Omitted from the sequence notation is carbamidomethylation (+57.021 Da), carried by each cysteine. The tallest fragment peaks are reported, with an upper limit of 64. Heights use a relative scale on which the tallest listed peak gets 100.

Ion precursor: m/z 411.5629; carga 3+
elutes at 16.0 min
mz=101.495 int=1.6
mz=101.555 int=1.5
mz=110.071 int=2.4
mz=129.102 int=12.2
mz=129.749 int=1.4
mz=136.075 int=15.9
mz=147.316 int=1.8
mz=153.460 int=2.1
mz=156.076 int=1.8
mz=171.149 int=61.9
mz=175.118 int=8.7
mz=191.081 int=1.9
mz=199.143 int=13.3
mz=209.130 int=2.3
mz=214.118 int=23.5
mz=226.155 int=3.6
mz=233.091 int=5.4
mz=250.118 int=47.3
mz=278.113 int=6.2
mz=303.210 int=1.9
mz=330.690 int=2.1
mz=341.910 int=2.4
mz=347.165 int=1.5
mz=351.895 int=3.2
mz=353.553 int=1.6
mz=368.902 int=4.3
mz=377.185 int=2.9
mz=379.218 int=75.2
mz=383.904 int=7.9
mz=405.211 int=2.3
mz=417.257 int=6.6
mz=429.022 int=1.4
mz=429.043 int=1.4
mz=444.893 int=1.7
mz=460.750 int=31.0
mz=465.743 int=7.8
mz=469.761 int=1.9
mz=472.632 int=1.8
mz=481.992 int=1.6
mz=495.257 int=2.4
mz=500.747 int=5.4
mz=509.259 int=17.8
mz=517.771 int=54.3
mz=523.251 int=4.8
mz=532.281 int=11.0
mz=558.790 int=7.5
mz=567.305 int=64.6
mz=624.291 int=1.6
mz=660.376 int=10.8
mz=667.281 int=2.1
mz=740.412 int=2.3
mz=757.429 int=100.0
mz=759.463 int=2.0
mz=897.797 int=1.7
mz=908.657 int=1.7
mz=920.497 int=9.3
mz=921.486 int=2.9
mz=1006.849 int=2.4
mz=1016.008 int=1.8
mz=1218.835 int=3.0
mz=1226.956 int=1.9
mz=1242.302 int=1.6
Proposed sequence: VVNYPKDNKR
Chance of being right: 99%
Runners-up: none in contention
Molecular formula: C54H89N17O16
Intensity explained: 84%
Protein match: TAR DNA-binding protein 43 (TARDBP, Q13148)
Protein positions: 74-83
Stretches of unproven order: none
Labelled peaks:
mz=101.495 int=1.6 <unknown>
mz=101.555 int=1.5 <unknown>
mz=110.071 int=2.4 <unknown>
mz=129.102 int=12.2 <unknown>
mz=129.749 int=1.4 <unknown>
mz=136.075 int=15.9 <Imm-Y>
mz=147.316 int=1.8 <unknown>
mz=153.460 int=2.1 <unknown>
mz=156.076 int=1.8 <unknown>
mz=171.149 int=61.9 <a2>
mz=175.118 int=8.7 <y1>
mz=191.081 int=1.9 <unknown>
mz=199.143 int=13.3 <b2>
mz=209.130 int=2.3 <y3²⁺>
mz=214.118 int=23.5 <int VN>
mz=226.155 int=3.6 <int PK>
mz=233.091 int=5.4 <unknown>
mz=250.118 int=47.3 <int NY-CO>
mz=278.113 int=6.2 <int NY>
mz=303.210 int=1.9 <y2>
mz=330.690 int=2.1 <y5²⁺>
mz=341.910 int=2.4 <unknown>
mz=347.165 int=1.5 <unknown>
mz=351.895 int=3.2 <unknown>
mz=353.553 int=1.6 <unknown>
mz=368.902 int=4.3 <unknown>
mz=377.185 int=2.9 <unknown>
mz=379.218 int=75.2 <y6²⁺>
mz=383.904 int=7.9 <unknown>
mz=405.211 int=2.3 <unknown>
mz=417.257 int=6.6 <y3>
mz=429.022 int=1.4 <unknown>
mz=429.043 int=1.4 <unknown>
mz=444.893 int=1.7 <unknown>
mz=460.750 int=31.0 <y7²⁺>
mz=465.743 int=7.8 <unknown>
mz=469.761 int=1.9 <unknown>
mz=472.632 int=1.8 <unknown>
mz=481.992 int=1.6 <unknown>
mz=495.257 int=2.4 <unknown>
mz=500.747 int=5.4 <unknown>
mz=509.259 int=17.8 <y8-NH3²⁺>
mz=517.771 int=54.3 <y8²⁺>
mz=523.251 int=4.8 <unknown>
mz=532.281 int=11.0 <y4>
mz=558.790 int=7.5 <y9-NH3²⁺>
mz=567.305 int=64.6 <y9²⁺>
mz=624.291 int=1.6 <unknown>
mz=660.376 int=10.8 <y5>
mz=667.281 int=2.1 <unknown>
mz=740.412 int=2.3 <unknown>
mz=757.429 int=100.0 <y6>
mz=759.463 int=2.0 <unknown>
mz=897.797 int=1.7 <unknown>
mz=908.657 int=1.7 <unknown>
mz=920.497 int=9.3 <y7>
mz=921.486 int=2.9 <unknown>
mz=1006.849 int=2.4 <unknown>
mz=1016.008 int=1.8 <unknown>
mz=1218.835 int=3.0 <unknown>
mz=1226.956 int=1.9 <unknown>
mz=1242.302 int=1.6 <unknown>

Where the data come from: Species: Homo sapiens. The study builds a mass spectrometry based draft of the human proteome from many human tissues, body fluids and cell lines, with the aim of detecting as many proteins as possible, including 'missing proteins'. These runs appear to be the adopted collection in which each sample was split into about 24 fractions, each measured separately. Peptide fragmentation: HCD.